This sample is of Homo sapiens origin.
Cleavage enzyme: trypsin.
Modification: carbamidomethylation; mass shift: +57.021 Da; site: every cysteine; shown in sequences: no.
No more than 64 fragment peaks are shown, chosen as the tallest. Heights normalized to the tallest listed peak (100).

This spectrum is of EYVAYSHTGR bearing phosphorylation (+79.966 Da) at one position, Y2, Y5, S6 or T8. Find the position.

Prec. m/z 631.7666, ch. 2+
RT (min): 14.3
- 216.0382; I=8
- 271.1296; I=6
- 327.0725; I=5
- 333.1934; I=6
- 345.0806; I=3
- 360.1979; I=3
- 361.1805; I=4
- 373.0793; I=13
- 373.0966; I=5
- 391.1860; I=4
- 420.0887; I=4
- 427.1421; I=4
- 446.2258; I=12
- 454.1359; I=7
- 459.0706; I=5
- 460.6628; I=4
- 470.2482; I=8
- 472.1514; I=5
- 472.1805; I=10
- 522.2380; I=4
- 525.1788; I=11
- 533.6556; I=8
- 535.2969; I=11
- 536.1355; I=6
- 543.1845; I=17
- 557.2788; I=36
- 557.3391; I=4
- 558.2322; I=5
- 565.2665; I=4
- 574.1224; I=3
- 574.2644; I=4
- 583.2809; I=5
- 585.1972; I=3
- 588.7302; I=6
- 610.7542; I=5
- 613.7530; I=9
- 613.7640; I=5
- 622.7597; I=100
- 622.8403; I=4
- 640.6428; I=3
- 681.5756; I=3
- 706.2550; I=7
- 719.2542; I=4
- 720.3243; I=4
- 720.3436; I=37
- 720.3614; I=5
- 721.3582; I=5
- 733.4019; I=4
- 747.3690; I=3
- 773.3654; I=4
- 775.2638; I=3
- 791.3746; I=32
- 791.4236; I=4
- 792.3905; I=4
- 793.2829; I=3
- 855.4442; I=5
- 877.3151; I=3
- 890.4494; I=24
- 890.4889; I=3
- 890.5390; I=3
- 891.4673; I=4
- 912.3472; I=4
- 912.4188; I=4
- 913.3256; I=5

When tested against y6+ at 720.3436, y7+ at 791.3746 and y8+ at 890.4494, the placement at Y2 holds and the placement at Y5 does not. Putting the modification on Y2 matches y5+ at 557.2788, y6+ at 720.3436 and y7+ at 791.3746; putting it on S6 does not. When tested against y5+ at 557.2788, y6+ at 720.3436 and y7+ at 791.3746, the placement at Y2 holds and the placement at T8 does not. Y2 is the modified position, so the peptide reads EY(ph)VAYSHTGR.

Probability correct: 0.99
Assigned peaks: y3+ (333.1934); y4+ (470.2482); y5+ (557.2788); y6+ (720.3436); y7+ (791.3746); y8+ (890.4494); b2+ (373.0793); b3+ (472.1514); b4+ (543.1845); b5+ (706.2550); b6+ (793.2829); y7-H2O+ (773.3654); y9-H2O++ (558.2322); b3-H2O+ (454.1359); b4-H2O+ (525.1788); b6-H2O+ (775.2638); a2+ (345.0806); p-H2O++ (622.7597)